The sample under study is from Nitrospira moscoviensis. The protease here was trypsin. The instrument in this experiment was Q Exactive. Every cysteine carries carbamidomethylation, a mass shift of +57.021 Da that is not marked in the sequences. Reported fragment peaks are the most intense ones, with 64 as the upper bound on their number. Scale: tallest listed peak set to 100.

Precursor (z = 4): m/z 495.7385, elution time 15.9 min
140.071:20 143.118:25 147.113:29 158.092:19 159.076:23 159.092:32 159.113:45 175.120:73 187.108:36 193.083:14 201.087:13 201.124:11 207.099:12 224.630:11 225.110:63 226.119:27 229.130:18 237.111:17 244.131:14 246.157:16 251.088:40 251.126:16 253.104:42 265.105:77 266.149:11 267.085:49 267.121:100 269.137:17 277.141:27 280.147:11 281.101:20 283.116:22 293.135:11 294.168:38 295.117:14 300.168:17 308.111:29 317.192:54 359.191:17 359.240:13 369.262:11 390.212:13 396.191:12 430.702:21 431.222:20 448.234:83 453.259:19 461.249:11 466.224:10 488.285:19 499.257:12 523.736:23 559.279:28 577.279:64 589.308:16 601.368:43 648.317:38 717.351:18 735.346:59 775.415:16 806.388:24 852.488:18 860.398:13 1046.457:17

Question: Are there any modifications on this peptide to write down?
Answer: The answer is no.

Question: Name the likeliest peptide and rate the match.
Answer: HRHQWDADKASAEMAAR 99%

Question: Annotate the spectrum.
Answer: 175.120 y1 | 246.157 y2 | 317.192 y3 | 448.234 y4 | 577.279 y5 | 648.317 y6 | 735.346 y7 | 806.388 y8 | 294.168 b2 | 431.222 b3 | 559.279 b4 | 280.147 b4(2+) | 860.398 b6 | 430.702 b6(2+) | 466.224 b7(2+) | 1046.457 b8 | 523.736 b8(2+) | 158.092 y1-NH3 | 229.130 y2-NH3 | 300.168 y3-NH3 | 277.141 b2-NH3 | 159.076 internal AS | 201.087 internal AE | 244.131 internal DK | 159.092 imm W